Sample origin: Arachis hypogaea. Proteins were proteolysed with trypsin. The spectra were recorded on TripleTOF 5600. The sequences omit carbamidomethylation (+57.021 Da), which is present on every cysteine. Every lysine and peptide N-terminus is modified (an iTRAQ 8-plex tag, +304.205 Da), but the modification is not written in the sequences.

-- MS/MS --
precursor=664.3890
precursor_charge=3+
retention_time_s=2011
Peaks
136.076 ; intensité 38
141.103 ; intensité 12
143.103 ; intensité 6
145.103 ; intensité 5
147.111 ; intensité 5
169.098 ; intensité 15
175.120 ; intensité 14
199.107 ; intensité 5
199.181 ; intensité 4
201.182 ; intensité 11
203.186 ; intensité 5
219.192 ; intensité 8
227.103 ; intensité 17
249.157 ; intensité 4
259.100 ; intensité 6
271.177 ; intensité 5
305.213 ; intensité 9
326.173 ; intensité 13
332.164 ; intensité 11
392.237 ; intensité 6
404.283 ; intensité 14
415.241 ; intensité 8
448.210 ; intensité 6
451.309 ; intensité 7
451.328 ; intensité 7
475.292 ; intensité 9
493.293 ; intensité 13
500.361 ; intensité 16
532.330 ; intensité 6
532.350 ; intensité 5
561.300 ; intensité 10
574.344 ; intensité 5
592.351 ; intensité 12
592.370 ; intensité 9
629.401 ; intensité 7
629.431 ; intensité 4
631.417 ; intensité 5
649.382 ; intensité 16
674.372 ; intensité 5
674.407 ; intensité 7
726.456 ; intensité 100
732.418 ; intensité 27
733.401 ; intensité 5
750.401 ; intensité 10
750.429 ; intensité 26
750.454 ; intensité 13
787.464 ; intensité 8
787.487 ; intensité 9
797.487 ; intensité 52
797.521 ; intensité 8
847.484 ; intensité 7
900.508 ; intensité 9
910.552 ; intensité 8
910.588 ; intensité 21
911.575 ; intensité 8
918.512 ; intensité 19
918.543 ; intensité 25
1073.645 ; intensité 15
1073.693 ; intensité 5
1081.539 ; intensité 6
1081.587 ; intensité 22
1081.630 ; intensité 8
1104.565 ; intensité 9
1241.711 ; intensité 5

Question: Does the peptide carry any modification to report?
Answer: No, none.

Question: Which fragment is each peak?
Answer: [(175.120, "y1"), (500.361, "y4"), (629.401, "y5"), (726.456, "y6"), (797.487, "y7"), (910.588, "y8"), (1073.645, "y9"), (1241.711, "y11"), (392.237, "b1"), (493.293, "b2"), (592.370, "b3"), (649.382, "b4"), (750.429, "b5"), (847.484, "b6"), (918.512, "b7"), (1081.587, "b8"), (271.177, "y2-17"), (574.344, "b3-18"), (732.418, "b5-18"), (900.508, "b7-18"), (141.103, "int(PA-28)"), (169.098, "int(PA)"), (199.107, "int(TP)"), (227.103, "int(PE)"), (326.173, "int(PEV)"), (332.164, "int(PAY)"), (136.076, "Imm-Y"), (305.213, "whole tag")]

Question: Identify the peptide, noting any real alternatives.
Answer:
* STVGTPAYIAPEVLLR (prob. 99%)

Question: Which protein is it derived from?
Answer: non-specific serine/threonine protein kinase (Ahy_A10g046810, A0A445B0Q4), residues 121 to 136; number of other genes with the same peptide: 3.

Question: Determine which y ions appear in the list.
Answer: y1, y4, y5, y6, y7, y8, y9 and y11.

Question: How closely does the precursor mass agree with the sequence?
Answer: Compared with the calculated m/z (664.3875), the error amounts to +2.3 ppm.